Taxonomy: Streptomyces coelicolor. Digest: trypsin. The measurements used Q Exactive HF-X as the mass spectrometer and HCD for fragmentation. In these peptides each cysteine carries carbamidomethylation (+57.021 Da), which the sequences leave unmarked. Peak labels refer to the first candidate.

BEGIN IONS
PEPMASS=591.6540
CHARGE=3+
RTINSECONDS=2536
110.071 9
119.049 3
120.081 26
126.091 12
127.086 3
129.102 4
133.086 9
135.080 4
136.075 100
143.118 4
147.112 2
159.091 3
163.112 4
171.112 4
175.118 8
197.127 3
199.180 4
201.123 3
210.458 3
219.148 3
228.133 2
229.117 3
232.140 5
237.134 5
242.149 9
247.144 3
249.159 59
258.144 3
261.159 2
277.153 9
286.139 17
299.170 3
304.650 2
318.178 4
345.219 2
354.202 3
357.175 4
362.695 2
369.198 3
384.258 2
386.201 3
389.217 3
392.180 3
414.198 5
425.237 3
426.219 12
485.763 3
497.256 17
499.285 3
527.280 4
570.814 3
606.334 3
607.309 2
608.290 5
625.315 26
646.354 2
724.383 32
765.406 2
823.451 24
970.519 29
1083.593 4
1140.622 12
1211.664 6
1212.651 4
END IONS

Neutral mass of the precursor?
(m/z − 1.00728) × 3 = 1771.940 Da.

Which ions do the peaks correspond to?
m/z 175.12: y1 +R
m/z 232.14: y2 +G
m/z 369.20: y3 +H
m/z 426.22: y4 +G
m/z 497.26: y5 +A
m/z 625.32: y6 +Q
m/z 724.38: y7 +V
m/z 362.70: y7 2+
m/z 823.45: y8 +V
m/z 970.52: y9 +F
m/z 485.76: y9 2+
m/z 1083.59: y10 +L
m/z 1140.62: y11 +G
m/z 570.81: y11 2+
m/z 1211.66: y12 +A
m/z 606.33: y12 2+
m/z 277.15: b2 +YL
m/z 392.18: b3 +D
m/z 608.29: y6-NH3
m/z 304.65: y6-NH3 2+
m/z 249.16: a2
m/z 143.12: GL-CO internal
m/z 171.11: GL internal
m/z 201.12: LD-CO internal
m/z 219.15: FV-CO internal
m/z 228.13: VQ internal
m/z 229.12: LD internal
m/z 242.15: GLA internal
m/z 247.14: FV internal
m/z 261.16: LF internal
m/z 286.14: LDG internal
m/z 299.17: VQA internal
m/z 318.18: GLF internal
m/z 357.18: DGLA internal
m/z 389.22: AGLF internal
m/z 110.07: imm H
m/z 120.08: imm F
m/z 136.08: imm Y

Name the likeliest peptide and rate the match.
YLDGLAGLFVVQAGHGR
Probability: 99%
Runners-up: nothing close

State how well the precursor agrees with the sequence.
Computed m/z 591.6529, giving +1.8 ppm error.